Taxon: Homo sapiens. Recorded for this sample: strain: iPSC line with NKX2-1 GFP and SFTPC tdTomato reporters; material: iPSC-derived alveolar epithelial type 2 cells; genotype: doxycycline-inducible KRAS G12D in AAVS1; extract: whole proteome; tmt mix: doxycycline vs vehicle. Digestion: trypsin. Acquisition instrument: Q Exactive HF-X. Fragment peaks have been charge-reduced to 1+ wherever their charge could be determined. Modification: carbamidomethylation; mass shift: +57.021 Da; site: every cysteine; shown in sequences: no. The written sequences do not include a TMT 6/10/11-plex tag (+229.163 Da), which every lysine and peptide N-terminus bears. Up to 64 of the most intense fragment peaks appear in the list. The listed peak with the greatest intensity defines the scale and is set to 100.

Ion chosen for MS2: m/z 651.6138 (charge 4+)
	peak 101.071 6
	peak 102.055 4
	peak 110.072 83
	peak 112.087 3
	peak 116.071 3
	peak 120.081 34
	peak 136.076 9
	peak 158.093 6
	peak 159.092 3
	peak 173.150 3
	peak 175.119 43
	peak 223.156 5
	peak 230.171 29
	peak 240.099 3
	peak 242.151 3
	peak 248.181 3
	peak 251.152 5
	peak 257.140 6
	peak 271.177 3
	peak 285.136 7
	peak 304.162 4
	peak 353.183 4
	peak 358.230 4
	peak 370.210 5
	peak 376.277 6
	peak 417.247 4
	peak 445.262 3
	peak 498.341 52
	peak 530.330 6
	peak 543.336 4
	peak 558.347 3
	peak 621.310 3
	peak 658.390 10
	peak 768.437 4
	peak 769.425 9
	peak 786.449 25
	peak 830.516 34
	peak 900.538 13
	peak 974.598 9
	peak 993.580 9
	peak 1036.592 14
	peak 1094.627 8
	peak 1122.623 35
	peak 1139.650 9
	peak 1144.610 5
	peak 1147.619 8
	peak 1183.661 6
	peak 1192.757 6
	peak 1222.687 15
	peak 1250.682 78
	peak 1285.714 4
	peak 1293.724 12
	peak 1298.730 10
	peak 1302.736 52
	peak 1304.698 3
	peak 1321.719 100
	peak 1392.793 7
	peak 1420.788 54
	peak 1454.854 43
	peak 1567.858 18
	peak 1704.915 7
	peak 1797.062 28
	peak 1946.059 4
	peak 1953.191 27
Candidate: KQDYEQAVFHLQQLLER [95%]
Molecular formula: C112[13C]8H189N29[15N]2O33
Precursor error: -0.5 ppm
Matched intensity: 70%
Taxon: Homo sapiens
Precursor neutral mass: 2602.426 Da
Order not shown by the fragments: K1-D3
Explained peaks: y(1) at 175.119, y(2) at 304.162, y(3) at 417.247, y(4) at 530.330, y(5) at 658.390, y(6) at 786.449, y(8) at 1036.592, y(9) at 1183.661, b(3) at 830.516, b(4) at 993.580, b(5) at 1122.623, b(6) at 1250.682, b(7) at 1321.719, b(8) at 1420.788, b(9) at 1567.858, b(10) at 1704.915, b(12) at 1946.059, y(1)-17 at 158.093, y(6)-18 at 768.437, y(6)-17 at 769.425, b(7)-17 at 1304.698, a(5) at 1094.627, a(6) at 1222.687, a(7) at 1293.724, a(8) at 1392.793, internal HL-28 at 223.156, internal LQ at 242.151, internal HL at 251.152, internal FH-28 at 257.140, internal FH at 285.136, internal LQQ at 370.210, imm. Q at 101.071, imm. E at 102.055, imm. H at 110.072, imm. R-17 at 112.087, imm. F at 120.081, imm. Y at 136.076, tag ion at 230.171